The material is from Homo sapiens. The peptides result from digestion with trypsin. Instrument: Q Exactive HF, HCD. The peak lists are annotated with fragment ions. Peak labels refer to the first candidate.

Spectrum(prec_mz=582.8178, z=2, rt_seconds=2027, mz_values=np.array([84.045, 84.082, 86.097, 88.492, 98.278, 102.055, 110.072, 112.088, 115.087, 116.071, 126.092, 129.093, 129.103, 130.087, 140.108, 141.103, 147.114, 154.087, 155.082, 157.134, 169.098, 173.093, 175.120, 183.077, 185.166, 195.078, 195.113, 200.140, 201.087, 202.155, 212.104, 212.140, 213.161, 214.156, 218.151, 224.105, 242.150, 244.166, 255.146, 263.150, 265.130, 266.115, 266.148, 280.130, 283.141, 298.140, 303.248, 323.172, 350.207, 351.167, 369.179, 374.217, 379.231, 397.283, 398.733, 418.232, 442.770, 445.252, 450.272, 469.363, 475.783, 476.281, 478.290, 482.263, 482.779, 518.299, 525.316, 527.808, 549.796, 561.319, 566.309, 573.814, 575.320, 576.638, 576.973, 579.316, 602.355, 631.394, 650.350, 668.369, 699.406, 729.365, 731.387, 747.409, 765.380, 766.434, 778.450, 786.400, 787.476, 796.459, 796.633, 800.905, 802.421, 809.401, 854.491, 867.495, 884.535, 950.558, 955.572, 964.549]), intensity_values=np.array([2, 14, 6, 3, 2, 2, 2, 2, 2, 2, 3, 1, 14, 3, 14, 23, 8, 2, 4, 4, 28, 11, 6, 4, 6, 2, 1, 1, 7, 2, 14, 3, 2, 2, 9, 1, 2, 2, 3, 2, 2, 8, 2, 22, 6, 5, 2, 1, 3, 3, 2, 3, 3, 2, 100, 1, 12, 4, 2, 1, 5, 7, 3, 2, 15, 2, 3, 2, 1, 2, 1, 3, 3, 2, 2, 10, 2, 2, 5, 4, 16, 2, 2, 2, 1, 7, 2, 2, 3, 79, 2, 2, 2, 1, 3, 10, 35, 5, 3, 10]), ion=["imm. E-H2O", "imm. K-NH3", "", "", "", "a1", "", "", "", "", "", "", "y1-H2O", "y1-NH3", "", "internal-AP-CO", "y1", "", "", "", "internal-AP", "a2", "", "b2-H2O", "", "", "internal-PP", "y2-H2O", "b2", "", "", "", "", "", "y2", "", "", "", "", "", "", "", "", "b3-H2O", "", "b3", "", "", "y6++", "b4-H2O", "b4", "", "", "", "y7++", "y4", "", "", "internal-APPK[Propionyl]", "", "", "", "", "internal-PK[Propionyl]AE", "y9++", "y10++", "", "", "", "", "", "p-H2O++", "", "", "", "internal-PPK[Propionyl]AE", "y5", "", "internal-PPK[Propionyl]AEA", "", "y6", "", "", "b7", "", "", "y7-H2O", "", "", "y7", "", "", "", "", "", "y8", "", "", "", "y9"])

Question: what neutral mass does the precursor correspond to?
The value is 1163.621 Da, the product of (m/z − 1.00728) and 2.

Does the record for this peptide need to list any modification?
Yes: propionylation on K7.

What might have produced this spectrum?
1. EAPAPPK[Propionyl]AEAK | 0.90